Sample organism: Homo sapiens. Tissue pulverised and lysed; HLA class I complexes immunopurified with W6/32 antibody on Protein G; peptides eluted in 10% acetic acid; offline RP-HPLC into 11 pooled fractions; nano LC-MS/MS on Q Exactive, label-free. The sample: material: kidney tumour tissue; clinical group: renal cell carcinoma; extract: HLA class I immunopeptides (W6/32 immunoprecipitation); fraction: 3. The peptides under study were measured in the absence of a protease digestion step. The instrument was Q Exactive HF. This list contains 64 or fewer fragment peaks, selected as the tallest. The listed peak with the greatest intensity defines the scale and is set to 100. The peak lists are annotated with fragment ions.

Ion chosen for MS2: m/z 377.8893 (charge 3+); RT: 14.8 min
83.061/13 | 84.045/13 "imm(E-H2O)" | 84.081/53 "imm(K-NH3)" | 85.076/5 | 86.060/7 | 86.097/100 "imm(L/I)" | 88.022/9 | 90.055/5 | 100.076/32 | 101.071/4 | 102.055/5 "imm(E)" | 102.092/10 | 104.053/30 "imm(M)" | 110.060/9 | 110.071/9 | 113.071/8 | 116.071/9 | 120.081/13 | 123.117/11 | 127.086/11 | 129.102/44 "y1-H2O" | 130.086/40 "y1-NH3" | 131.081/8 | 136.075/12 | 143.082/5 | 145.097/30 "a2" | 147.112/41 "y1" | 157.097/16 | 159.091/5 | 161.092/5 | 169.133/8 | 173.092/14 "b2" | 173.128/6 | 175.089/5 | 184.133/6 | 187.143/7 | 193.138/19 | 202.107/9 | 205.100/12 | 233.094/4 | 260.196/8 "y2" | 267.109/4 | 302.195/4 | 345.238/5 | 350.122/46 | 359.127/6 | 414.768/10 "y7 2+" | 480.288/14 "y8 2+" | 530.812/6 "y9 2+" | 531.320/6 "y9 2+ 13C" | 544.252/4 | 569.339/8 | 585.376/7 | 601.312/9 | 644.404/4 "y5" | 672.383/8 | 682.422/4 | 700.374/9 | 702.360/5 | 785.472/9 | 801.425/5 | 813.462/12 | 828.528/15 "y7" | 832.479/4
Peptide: ATMAIREVLK
Confidence: confident, 99%
Calculated monoisotopic mass: 1130.6482 Da; Error: -1.8 ppm; Share of listed intensity explained: 50%; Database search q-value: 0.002; From protein: Pseudouridylate synthase 7 homolog (PUS7, Q96PZ0); Position in protein: 635-644; Protein's organism: Homo sapiens; Observed mass: 1130.646 Da; Order not shown by the fragments: A4-I5, R6-V8